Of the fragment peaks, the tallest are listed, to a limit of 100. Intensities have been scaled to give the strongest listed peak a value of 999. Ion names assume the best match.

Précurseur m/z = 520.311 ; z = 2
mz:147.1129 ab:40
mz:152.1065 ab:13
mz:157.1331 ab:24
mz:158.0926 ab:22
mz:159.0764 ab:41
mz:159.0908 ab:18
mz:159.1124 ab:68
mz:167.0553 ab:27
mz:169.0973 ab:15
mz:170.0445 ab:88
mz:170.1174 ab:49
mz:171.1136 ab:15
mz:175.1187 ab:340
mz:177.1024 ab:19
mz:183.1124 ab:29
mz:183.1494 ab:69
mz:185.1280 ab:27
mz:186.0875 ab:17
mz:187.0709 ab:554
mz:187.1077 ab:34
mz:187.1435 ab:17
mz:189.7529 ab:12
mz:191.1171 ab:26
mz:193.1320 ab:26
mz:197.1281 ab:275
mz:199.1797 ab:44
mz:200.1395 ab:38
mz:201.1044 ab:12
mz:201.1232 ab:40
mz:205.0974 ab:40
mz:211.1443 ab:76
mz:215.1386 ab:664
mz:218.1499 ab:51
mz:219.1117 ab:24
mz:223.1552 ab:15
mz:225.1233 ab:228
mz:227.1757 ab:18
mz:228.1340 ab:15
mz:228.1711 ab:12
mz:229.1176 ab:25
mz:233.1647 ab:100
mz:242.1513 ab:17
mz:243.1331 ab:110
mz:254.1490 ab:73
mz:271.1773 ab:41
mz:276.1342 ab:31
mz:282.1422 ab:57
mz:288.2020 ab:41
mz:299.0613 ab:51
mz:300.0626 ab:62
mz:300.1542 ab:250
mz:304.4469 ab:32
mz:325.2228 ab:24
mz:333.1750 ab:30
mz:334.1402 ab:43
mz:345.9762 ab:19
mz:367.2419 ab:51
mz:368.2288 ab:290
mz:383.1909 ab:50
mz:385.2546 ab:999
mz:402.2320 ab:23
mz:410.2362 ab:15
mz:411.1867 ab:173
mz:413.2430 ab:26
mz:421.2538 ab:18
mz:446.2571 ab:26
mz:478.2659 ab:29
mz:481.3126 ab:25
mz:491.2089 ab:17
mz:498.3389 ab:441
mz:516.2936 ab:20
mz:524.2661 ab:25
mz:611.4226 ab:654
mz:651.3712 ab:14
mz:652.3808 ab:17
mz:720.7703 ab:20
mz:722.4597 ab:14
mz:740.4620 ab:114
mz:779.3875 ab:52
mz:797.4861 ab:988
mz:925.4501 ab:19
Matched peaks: 158.0926 -> y1-NH3, 159.0764 -> internal-GE-CO, 171.1136 -> internal-LG, 175.1187 -> y1, 183.1494 -> internal-IP-CO, 187.0709 -> internal-GE, 199.1797 -> internal-LI-CO, 211.1443 -> internal-IP, 215.1386 -> a2, 225.1233 -> b2-H2O, 227.1757 -> internal-LI, 243.1331 -> b2, 271.1773 -> y2-NH3, 282.1422 -> b3-H2O, 288.2020 -> y2, 300.1542 -> b3, 367.2419 -> y3-H2O, 368.2288 -> y3-NH3, 385.2546 -> y3, 411.1867 -> b4-H2O, 481.3126 -> y4-NH3, 498.3389 -> y4, 524.2661 -> b5-H2O, 611.4226 -> y5, 722.4597 -> y6-H2O, 740.4620 -> y6, 797.4861 -> y7
Candidates:
* ELGELIPLR: very strong
Mods: none
Intensity explained: 77%
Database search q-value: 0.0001
Protein match: Nuclear mitotic apparatus protein 1 (NUMA1, Q14980)
Measured neutral mass: 1038.607 Da

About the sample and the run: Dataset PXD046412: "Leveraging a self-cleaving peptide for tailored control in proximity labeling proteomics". Sample: Homo sapiens. Conditions of this sample: material: cells; extract: streptavidin pull-down of biotinylated proteins. The digesting enzyme was trypsin. Source instrument: Q Exactive HF. Fragments with a clear isotope pattern were recalculated as singly charged ions.